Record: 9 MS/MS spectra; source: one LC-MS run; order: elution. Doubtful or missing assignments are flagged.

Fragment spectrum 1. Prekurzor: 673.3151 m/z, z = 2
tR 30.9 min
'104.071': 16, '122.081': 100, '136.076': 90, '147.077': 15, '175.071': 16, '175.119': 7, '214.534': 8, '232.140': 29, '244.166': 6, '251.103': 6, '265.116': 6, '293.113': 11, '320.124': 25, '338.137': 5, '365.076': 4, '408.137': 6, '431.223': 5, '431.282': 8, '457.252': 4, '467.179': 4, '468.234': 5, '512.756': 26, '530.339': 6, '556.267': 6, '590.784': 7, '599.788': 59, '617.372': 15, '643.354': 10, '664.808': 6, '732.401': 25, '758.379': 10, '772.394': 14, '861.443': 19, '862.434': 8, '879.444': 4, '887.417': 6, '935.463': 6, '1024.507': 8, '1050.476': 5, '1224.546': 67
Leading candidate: unidentified

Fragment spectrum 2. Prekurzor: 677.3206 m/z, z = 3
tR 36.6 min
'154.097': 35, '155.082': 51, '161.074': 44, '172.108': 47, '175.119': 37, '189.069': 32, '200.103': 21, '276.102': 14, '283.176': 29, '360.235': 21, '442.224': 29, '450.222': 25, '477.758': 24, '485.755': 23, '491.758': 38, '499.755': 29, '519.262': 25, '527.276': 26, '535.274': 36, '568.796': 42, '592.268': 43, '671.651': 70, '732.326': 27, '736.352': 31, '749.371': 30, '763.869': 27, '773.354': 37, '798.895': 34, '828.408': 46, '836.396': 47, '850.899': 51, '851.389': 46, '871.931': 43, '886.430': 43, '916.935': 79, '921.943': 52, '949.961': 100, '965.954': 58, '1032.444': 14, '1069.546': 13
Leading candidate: unknown

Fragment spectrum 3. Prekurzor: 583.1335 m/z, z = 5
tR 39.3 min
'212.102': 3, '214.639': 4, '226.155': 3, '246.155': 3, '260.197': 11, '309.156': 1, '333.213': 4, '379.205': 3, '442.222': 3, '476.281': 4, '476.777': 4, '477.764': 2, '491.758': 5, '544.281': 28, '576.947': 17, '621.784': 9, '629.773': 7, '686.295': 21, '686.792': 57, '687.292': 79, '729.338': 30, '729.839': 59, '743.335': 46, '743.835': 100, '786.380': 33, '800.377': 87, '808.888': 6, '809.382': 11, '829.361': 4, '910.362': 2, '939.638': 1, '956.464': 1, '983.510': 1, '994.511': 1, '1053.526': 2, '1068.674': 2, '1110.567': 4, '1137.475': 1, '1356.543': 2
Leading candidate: NPPNQSSNERPPSLLVIETKKPPLKK [0.60] / another sequence or form [0.40]
Explained peaks: 212.10 -> b2; 309.16 -> b3; 939.64 -> y8; 1068.67 -> y9

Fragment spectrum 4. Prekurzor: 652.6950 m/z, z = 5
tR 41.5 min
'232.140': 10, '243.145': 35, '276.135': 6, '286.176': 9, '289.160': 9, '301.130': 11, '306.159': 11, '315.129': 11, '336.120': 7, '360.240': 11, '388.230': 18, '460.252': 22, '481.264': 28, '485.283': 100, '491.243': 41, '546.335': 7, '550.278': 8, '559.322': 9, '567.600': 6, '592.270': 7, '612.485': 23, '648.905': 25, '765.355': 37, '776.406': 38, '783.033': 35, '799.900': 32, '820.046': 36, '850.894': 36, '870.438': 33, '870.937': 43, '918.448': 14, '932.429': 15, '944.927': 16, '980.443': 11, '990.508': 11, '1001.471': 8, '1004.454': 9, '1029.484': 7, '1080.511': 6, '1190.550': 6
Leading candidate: no confident match

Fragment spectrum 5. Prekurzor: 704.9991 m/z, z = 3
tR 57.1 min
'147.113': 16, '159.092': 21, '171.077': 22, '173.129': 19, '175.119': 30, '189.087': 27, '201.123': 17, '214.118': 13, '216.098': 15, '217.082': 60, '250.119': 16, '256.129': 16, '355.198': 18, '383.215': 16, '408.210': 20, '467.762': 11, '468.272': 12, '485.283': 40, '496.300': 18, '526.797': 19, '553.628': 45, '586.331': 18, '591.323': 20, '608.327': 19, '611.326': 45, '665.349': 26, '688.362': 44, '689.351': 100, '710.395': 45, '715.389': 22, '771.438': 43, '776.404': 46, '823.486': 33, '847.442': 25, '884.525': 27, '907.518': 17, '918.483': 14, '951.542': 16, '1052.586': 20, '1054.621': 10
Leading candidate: unassigned

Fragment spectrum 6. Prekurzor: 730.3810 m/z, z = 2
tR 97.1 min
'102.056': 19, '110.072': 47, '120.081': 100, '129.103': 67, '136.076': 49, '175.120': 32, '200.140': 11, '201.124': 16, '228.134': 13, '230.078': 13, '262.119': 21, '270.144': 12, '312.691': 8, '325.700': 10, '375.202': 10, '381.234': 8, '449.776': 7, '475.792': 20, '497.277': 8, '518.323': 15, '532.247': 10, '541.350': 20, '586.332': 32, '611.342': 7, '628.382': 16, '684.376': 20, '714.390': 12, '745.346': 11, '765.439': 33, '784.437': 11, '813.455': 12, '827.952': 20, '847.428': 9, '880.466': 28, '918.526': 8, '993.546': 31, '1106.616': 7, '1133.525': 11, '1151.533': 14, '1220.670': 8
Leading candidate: no reliable match
A peptide near this m/z would explain some peaks: ESPVHTTINDGLSSLFNIIDHSPIGVR [z=4] - 175.12 -> y1; 628.38 -> y6; 765.44 -> y7; 880.47 -> y8; 993.55 -> y9; 1151.53 -> b11; 1220.67 -> y11

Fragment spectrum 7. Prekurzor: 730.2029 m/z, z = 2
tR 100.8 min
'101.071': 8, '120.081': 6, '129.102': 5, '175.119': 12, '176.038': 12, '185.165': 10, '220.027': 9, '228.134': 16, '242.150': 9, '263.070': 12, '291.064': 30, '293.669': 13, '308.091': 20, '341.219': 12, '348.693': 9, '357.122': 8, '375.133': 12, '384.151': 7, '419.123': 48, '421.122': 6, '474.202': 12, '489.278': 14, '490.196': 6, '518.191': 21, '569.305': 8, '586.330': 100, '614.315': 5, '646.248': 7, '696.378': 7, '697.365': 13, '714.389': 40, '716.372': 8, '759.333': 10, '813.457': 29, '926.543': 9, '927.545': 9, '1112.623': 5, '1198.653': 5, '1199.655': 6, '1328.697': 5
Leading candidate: unassigned

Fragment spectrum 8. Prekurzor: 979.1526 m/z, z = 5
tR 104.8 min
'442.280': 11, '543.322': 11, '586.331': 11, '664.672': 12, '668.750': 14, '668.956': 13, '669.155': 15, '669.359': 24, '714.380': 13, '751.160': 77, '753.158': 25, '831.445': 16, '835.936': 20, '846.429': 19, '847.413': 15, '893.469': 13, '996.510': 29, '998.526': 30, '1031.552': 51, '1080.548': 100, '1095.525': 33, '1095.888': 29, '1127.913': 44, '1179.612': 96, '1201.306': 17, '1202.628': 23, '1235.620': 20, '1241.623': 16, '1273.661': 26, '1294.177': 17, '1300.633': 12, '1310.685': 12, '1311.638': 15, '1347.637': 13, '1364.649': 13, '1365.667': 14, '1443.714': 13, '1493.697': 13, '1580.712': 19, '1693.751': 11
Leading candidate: no confident match

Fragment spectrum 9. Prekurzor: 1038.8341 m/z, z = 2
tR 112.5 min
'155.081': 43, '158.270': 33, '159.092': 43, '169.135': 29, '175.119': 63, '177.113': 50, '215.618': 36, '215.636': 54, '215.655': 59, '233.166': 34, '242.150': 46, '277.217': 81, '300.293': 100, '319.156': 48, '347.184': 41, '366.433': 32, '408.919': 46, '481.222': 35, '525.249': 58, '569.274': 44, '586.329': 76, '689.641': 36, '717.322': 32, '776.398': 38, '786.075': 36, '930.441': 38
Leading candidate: unassigned

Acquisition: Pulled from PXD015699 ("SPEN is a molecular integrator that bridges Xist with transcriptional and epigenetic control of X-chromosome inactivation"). This sample is of Mus musculus origin. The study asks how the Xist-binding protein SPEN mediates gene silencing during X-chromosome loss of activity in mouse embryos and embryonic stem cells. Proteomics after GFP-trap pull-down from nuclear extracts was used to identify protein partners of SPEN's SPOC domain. Recorded for this sample: material: nuclear extract; extract: GFP-trap immunoprecipitate. Digestion was done with trypsin. The instrument was Q Exactive HF-X, and the fragmentation method was HCD.